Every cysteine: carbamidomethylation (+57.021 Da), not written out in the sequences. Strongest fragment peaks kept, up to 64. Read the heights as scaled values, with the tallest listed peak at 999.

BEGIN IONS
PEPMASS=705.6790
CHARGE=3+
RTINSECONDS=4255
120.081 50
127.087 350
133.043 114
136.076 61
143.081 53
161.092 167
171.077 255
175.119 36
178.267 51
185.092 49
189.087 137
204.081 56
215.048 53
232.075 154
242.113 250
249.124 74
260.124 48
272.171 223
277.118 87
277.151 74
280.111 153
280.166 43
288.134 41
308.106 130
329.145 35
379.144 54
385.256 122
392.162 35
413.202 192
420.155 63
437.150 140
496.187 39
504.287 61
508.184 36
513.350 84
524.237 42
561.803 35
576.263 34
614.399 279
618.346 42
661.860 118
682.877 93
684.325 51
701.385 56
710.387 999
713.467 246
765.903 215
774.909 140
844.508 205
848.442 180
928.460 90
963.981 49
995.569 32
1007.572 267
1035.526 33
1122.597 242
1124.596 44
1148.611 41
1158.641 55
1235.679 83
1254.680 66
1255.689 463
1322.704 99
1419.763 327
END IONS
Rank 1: TSACFEPSLDYMVTKIPR [near certain, 99%]
Error: -1.2 ppm; Bond coverage: 16 of 17; Protein: Carbamoyl-phosphate synthase [ammonia], mitochondrial (Cps1, Q8C196); Residues: 758-775; Organism: Mus musculus; Measured neutral mass: 2114.015 Da; Order not shown by the fragments: T1-S2
Assigned peaks: imm F = 120.08; imm C(cam) = 133.04; imm Y = 136.08; a2 = 161.09; b2-H2O = 171.08; y1 = 175.12; int PS = 185.09; b2 = 189.09; int AC-CO = 204.08; int AC = 232.08; b3-H2O = 242.11; int FE-CO = 249.12; b3 = 260.12; y2 = 272.17; int FE = 277.12; int CF-CO = 280.11; int CF = 308.11; int ACF = 379.14; y3 = 385.26; a4 = 392.16; int PSLD = 413.20; b4 = 420.16; int CFE = 437.15; y8²⁺ = 504.29; int ACFE = 508.18; y4 = 513.35; y9²⁺ = 561.80; int PSLDY = 576.26; y5 = 614.40; y10²⁺ = 618.35; y11²⁺ = 661.86; y12-H2O²⁺ = 701.39; y12²⁺ = 710.39; y6 = 713.47; y13-H2O²⁺ = 765.90; y13²⁺ = 774.91; y7 = 844.51; y14²⁺ = 848.44; y15²⁺ = 928.46; y16²⁺ = 963.98; y8 = 1007.57; y9 = 1122.60; y10 = 1235.68; y11 = 1322.70; y12 = 1419.76

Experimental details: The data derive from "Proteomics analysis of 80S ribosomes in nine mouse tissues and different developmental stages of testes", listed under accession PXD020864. The sample material stems from Mus musculus. Sample conditions: material: liver; time: adult; extract: 80S ribosome (monosome) proteins. Protease: trypsin. The instrument in this experiment was Orbitrap Fusion Lumos; ions were fragmented by HCD.